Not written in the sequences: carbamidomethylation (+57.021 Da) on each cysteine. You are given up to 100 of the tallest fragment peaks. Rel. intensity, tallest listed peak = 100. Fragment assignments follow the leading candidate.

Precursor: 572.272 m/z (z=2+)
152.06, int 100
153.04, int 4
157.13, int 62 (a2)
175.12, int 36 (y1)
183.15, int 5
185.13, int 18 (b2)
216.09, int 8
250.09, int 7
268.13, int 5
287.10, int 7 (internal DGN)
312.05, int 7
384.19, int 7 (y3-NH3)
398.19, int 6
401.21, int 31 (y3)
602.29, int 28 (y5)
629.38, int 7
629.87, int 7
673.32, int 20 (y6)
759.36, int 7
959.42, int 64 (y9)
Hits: {"ALDGNASNPER": 0.99}
Modified residues: none | Formula: C45H74N16O19 | Monoisotopic mass: 1142.5316 Da | Protein: Phosphotransferase family protein (SPO1962, Q5LS08) | Protein positions: 311-321

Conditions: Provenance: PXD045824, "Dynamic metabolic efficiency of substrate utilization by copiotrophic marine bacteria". The study's record names Alteromonas macleodii and Ruegeria pomeroyi DSS-3. Protein extracts, tryptic digest; trap and C18 Reprosil-Gold nanoLC column, 190 min formic acid/acetonitrile gradient; Orbitrap Fusion, orbitrap MS1 at 240000 resolution, data-dependent ion-trap MS/MS, label-free. Sample details: strain: DSS-3; material: cells; medium: glucose + acetate. The proteins were cleaved with trypsin. These spectra were measured on Orbitrap Fusion.